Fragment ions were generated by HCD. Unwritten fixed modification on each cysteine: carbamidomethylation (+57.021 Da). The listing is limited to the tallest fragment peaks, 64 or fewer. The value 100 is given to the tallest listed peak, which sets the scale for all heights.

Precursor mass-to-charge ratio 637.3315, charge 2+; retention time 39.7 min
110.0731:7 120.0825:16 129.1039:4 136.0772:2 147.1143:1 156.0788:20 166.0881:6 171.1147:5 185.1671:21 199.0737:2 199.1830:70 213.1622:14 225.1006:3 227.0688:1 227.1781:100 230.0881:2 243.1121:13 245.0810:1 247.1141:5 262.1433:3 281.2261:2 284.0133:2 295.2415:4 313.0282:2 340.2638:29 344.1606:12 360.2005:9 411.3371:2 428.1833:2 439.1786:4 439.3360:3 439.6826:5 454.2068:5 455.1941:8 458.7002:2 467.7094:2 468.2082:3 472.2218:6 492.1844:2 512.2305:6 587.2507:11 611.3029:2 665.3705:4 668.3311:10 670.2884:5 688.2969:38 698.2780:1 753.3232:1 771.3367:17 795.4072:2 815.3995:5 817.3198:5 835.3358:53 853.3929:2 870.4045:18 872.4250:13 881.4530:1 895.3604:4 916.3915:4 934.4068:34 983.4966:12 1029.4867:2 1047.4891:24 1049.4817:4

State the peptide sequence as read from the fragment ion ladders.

Precursor (2+) at m/z 637.3315: neutral mass 1272.648 Da.

y series, read from the C-terminus, beginning at water plus a proton (19.018):
y1 156.0788: +137.0610 = H
y2 243.1121: +87.0333 = S
y3 344.1606: +101.0485 = T
y4 472.2218: +128.0612 = Q
y5 587.2507: +115.0289 = D
y6 688.2969: +101.0462 = T
y7 835.3358: +147.0389 = M(+15.99)
y8 934.4068: +99.0710 = V
y9 1047.4891: +113.0823 = L/I
From the final y ion to the whole peptide (MH+): 226.17 = perhaps L/I + L/I

Start at 1.007 (a proton) and follow the b series from the N-terminus:
b2 227.1781: +226.1708 = perhaps L/I + L/I
b3 340.2638: +113.0857 = L/I
b4 439.3360: +99.0722 = V

Result: (226.1708 Da)LVM[+15.9949]TDQTSH, incomplete where a mass is shown. Leu and Ile weigh the same, so both are written L.

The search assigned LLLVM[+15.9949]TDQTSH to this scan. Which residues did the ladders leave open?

The gap of 226.1708 is LL, calculated 226.168.
Calculated mass 1272.638 Da; observed 1272.648 Da.

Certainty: very strong, 99%
Assigned peaks: b2 227.1781; a2 199.1830; y7 835.3358; y6 688.2969; y8 934.4068; b3 340.2638; y9 1047.4891; internal LV-CO 185.1671; y1 156.0788; y8-CH4SO 870.4045; y7-CH4SO 771.3367; internal LV 213.1622; y2 243.1121; y9-CH4SO 983.4966; y3 344.1606; y5 587.2507; internal LVM[+15.9949] 360.2005; y4-NH3 455.1941; immonium H 110.0731; y4 472.2218; internal VM[+15.9949] 247.1141; y6-H2O 670.2884; y7-H2O 817.3198; y4-H2O 454.2068; y8-H2O 916.3915; y2-H2O 225.1006; b4 439.3360; internal M[+15.9949]TDQ 492.1844; y8++ 467.7094; a4 411.3371; y9-H2O 1029.4867; y8-H2O++ 458.7002